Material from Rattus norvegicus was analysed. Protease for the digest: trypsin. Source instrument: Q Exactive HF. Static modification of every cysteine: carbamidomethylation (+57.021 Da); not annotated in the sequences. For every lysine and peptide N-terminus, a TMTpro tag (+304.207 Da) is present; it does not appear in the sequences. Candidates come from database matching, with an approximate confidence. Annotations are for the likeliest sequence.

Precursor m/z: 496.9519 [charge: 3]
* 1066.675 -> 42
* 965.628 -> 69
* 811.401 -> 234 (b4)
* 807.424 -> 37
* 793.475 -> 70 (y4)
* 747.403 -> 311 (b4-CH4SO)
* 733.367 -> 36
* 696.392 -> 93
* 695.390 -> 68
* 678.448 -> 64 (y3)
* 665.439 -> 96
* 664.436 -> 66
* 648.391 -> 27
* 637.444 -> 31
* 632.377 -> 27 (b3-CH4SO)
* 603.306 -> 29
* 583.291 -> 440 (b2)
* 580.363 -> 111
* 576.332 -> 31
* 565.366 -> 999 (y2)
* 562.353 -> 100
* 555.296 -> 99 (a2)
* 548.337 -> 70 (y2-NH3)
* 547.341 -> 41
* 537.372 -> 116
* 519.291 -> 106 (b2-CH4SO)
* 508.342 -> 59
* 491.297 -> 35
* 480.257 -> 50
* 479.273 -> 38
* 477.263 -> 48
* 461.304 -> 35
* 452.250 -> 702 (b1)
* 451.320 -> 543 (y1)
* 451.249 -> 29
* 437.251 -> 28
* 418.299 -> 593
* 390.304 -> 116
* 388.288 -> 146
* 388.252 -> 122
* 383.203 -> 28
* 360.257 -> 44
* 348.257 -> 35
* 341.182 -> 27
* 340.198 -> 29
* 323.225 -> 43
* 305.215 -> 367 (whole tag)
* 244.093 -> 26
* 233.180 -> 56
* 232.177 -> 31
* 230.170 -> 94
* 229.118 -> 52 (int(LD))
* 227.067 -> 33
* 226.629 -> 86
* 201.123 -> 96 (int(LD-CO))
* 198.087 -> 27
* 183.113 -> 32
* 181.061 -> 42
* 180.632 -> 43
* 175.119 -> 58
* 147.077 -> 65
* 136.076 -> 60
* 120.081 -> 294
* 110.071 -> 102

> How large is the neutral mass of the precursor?
1487.834 Da, from (m/z − 1.00728) × 3.

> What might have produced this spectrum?
  M[Oxidation]MLDLNK (confidence 99%)

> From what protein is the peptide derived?
Trifunctional enzyme subunit beta, mitochondrial (Hadhb, Q60587), residues 183 to 189.

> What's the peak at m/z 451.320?
m/z 451.320 is labelled y1, which refers to the last residue (K), charge 1+.

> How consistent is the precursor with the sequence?
The error is +0.1 ppm relative to the theoretical m/z of 496.9518.

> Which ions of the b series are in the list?
b1, b2 and b4.